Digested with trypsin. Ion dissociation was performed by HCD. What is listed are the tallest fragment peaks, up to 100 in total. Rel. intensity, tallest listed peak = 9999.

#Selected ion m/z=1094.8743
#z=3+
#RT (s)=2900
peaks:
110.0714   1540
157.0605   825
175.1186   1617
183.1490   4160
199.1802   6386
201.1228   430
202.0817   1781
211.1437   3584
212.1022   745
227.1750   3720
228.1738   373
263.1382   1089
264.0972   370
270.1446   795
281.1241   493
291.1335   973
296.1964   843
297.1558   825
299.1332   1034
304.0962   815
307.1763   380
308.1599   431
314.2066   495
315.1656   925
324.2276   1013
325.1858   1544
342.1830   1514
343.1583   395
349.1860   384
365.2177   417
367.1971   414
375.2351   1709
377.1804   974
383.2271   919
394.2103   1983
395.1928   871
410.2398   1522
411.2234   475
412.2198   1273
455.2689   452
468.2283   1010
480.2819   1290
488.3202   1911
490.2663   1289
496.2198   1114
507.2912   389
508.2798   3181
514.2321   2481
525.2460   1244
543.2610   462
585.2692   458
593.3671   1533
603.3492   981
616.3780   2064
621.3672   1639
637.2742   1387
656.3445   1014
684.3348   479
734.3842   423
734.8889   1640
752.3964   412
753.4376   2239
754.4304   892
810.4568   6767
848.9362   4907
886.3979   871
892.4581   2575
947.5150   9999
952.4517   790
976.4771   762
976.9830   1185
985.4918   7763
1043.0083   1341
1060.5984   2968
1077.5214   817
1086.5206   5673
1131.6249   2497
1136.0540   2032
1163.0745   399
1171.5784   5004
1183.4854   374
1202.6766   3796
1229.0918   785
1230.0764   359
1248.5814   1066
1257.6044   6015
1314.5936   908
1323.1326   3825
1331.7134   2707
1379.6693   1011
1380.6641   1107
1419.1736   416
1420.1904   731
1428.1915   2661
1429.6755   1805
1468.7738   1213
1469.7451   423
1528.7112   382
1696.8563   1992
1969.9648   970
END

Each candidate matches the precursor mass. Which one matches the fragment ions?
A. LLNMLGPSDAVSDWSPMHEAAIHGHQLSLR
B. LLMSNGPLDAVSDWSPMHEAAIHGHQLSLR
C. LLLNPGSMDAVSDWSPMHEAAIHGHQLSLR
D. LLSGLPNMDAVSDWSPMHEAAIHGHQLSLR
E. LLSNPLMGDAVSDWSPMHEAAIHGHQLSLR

E

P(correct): 0.99
Explained peaks:
ion	m/z
y1	175.12
y3	375.24
y4	488.32
y5	616.38
y6	753.44
y7	810.46
y8	947.52
y9	1060.60
y10	1131.62
y11	1202.68
y12	1331.71
y13	1468.77
y13 2+	734.89
y15	1696.86
y15 2+	848.94
y16 2+	892.46
y17	1969.96
y17 2+	985.49
y18 2+	1043.01
y19 2+	1086.52
y20 2+	1136.05
y21 2+	1171.58
y22 2+	1229.09
y23 2+	1257.60
y24 2+	1323.13
y25 2+	1379.67
y26 2+	1428.19
y28 2+	1528.71
b2	227.18
b3	314.21
y17-H2O 2+	976.48
y17-NH3 2+	976.98
y19-H2O 2+	1077.52
y21-NH3 2+	1163.07
y23-H2O 2+	1248.58
y24-NH3 2+	1314.59
y26-H2O 2+	1419.17
b3-H2O	296.20
b4-H2O	410.24
b4-NH3	411.22
b5-H2O	507.29
b5-NH3	508.28
b6-NH3	621.37
b7-NH3	752.40
a2	199.18
internal PL-CO	183.15
internal LS	201.12
internal SN	202.08
internal PL	211.14
internal NP	212.10
internal SNP-H2O	281.12
internal LSN-H2O	297.16
internal SNP	299.13
internal MGD	304.10
internal LSN	315.17
internal NPL	325.19
internal PLM	342.18
internal GDAV	343.16
internal LSNP	412.22
internal PLMGD	514.23
internal PLMGDA	585.27
internal PMHEAA	637.27
imm. H	110.07